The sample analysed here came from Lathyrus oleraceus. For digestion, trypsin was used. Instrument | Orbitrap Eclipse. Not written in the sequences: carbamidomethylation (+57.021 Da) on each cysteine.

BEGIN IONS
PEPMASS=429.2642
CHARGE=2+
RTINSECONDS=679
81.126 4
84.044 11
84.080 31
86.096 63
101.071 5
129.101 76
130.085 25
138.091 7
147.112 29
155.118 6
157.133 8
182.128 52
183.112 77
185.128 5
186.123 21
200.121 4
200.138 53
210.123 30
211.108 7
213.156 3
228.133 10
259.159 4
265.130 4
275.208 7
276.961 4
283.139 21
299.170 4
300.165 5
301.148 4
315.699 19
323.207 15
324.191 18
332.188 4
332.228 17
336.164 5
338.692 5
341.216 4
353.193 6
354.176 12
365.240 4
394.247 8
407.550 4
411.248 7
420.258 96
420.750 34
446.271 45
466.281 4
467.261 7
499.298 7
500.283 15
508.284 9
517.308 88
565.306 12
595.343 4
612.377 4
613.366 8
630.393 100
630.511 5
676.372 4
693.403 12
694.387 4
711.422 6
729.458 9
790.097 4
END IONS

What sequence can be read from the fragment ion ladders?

At charge 2+, a precursor m/z of 429.2642 gives a neutral mass of 856.514 Da.

y ladder (C-terminus first), start = water + proton (19.018):
y1 147.112: +128.094 = K
y2 275.208: +128.096 = K
y3 332.228: +57.020 = G
y4 446.271: +114.043 = N
y5 517.308: +71.037 = A
y6 630.393: +113.085 = L/I
y7 729.458: +99.065 = V
Step from the final y ion to the whole peptide (MH+): 128.06 = Q

Beginning at a proton (1.007), read the b ions from the N-terminus:
b2 228.133: +227.126 = a gap that could be A + R, or L/I + N, or Q + V
b3 341.216: +113.083 = L/I
b ion 711.422: +370.206 = a stretch of undetermined residues
Spacing between the final b ion and MH+ minus water: 128.09 = K

The peptide comes out as QVLANGKK, calculated mass 856.513 Da. Caveat: nothing in these steps tells L from I.

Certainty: high, 99%
Labelled peaks:
* 147.112 = y1
* 275.208 = y2
* 332.228 = y3
* 446.271 = y4
* 517.308 = y5
* 259.159 = y5++
* 630.393 = y6
* 315.699 = y6++
* 729.458 = y7
* 365.240 = y7++
* 228.133 = b2
* 341.216 = b3
* 711.422 = b7
* 129.101 = y1-H2O
* 130.085 = y1-NH3
* 500.283 = y5-NH3
* 613.366 = y6-NH3
* 210.123 = b2-H2O
* 211.108 = b2-NH3
* 323.207 = b3-H2O
* 324.191 = b3-NH3
* 394.247 = b4-H2O
* 508.284 = b5-H2O
* 565.306 = b6-H2O
* 693.403 = b7-H2O
* 694.387 = b7-NH3
* 101.071 = a1
* 200.138 = a2
* 420.258 = precursor-H2O++
* 420.750 = precursor-NH3++
* 157.133 = LA-CO internal
* 185.128 = LA internal
* 186.123 = GK internal
* 299.170 = LAN internal
* 300.165 = NGK internal
* 84.044 = imm. Q-NH3
* 84.080 = imm. K-NH3
* 86.096 = imm. L/I